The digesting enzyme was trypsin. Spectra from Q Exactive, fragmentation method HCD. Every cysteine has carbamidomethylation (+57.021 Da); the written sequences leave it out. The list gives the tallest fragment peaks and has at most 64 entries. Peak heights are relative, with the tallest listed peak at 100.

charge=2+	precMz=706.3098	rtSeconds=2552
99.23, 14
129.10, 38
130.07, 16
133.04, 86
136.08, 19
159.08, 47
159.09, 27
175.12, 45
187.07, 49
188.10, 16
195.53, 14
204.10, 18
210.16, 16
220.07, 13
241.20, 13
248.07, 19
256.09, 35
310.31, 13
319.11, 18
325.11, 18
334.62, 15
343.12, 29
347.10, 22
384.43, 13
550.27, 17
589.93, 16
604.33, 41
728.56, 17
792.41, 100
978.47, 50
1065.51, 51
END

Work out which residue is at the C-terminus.
Arginine, i.e. R.

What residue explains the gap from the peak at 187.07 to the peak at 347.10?
Observed difference: 160.03. Matching residue: cysteine (C) with carbamidomethylation. Residue mass: 160.03.

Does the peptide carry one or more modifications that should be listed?
No.

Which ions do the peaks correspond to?
175.12	y1 +R
604.33	y5
792.41	y7 +ST
978.47	y8 +W
1065.51	y9 +S
187.07	b2 +DA
347.10	b3 +C
159.08	a2
319.11	a3
220.07	internal CS-CO
248.07	internal CS
133.04	Imm-C(cam)
159.09	Imm-W

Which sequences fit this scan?
DACSWSTGMQLR (confidence 99%)

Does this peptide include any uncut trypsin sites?
Missed sites: 0.